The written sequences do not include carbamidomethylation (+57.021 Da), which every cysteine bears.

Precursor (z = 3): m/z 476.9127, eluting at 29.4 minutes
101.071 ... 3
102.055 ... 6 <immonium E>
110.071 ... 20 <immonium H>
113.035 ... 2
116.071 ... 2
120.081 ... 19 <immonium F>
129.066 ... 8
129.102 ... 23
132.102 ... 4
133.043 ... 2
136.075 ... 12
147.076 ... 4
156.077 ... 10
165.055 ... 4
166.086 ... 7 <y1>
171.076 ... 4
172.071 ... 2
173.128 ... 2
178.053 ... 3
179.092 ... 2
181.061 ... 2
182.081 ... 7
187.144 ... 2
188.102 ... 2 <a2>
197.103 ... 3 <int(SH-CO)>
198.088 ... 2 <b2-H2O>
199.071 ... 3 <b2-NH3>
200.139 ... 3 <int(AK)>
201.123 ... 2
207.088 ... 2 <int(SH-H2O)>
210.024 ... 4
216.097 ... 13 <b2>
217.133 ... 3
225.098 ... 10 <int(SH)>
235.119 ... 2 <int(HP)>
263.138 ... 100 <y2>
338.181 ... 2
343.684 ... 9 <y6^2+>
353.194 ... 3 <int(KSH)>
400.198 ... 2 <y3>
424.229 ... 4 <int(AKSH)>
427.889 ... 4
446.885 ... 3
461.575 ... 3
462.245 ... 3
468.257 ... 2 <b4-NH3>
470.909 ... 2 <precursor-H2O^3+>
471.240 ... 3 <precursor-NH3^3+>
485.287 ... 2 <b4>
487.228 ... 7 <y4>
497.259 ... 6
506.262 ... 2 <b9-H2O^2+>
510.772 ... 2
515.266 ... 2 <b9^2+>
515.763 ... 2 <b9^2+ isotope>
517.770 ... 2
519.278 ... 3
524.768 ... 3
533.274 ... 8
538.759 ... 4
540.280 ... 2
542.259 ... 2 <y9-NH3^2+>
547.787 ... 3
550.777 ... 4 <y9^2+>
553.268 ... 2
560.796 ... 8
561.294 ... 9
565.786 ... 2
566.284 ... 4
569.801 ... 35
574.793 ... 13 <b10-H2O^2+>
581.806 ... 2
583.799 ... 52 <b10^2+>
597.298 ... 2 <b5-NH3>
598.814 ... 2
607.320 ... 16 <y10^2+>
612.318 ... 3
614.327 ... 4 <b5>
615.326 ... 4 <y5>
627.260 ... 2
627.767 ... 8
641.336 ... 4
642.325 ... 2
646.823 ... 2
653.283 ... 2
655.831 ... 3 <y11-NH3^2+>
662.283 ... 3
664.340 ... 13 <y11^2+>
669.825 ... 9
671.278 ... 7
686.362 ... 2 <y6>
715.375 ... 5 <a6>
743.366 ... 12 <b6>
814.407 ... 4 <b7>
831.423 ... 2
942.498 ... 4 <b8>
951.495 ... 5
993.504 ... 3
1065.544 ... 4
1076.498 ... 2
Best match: TNIREEAKSHPF - 99%
Modifications: none; Molecular formula: C62H97N19O20; Intensity explained: 57%; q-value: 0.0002; From protein: Lysophosphatidylserine lipase ABHD12 (ABHD12, Q8N2K0); Position in protein: 276-287; Taxon: Homo sapiens; Stretches of unproven order: none

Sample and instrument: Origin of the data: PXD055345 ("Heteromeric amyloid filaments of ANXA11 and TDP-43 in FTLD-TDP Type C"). Sample origin: Homo sapiens. The sample: material: prefrontal cortex, sarkosyl-insoluble filament extract; clinical group: FTLD-TDP type C; extract: sarkosyl-insoluble, chymotrypsin digest; fraction: 1. enzyme=chymotrypsin. Acquired on Q Exactive Plus with HCD.